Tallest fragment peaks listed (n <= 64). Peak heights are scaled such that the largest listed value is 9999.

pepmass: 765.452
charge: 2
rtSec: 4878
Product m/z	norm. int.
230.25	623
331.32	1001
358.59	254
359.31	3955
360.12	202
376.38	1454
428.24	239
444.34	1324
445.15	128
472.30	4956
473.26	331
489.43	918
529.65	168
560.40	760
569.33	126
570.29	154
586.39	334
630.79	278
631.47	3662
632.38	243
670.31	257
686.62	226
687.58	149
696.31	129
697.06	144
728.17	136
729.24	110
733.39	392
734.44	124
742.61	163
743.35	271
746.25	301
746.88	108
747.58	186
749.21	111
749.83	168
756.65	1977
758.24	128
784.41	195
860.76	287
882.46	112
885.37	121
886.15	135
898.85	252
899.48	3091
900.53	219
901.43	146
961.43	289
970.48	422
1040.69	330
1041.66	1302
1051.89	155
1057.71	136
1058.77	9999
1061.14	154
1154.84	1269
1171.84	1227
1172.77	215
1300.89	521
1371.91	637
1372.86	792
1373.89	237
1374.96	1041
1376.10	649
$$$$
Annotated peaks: y8 (1058.77), b2 (472.30), b1 (359.31), y4 (631.47), b6 (899.48), parent-H2O(2+) (756.65), y1 (376.38), a2 (444.34), b8 (1041.66), b9 or y9-NH3 (1154.84), y9 (1171.84), a1 (331.32), y2 (489.43), y3 (560.40), b7 (970.48), y9(2+) (586.39), b2 13C (473.26), y8-H2O (1040.69), y6 (860.76), b4 (670.31), y4 13C (632.38), b6 13C (900.53), y9 13C (1172.77), b1 13C (360.12)
Proposed peptide: (+229.16)-EIPTNDAAIK(+229.16)
ID confidence: firm, 99%
Modifications: a TMT 6/10/11-plex tag on the N-terminus and a TMT 6/10/11-plex tag on K10
Elemental formula: C62[13C]8H118N14[15N]2O21
Share of listed intensity explained: 79%
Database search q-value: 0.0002
Organism: Paratrimastix pyriformis
Order not shown by the fragments: P3-T4, N5-D6

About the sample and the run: Sampled organism(s): Paratrimastix pyriformis. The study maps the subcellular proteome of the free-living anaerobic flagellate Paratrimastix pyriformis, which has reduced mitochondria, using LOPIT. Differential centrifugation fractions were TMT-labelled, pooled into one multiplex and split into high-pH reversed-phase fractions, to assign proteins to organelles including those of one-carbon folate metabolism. The digesting enzyme was trypsin. MS instrument: Orbitrap Fusion | fragmentation: CID. Expect fragment mass errors of up to 0.5 m/z.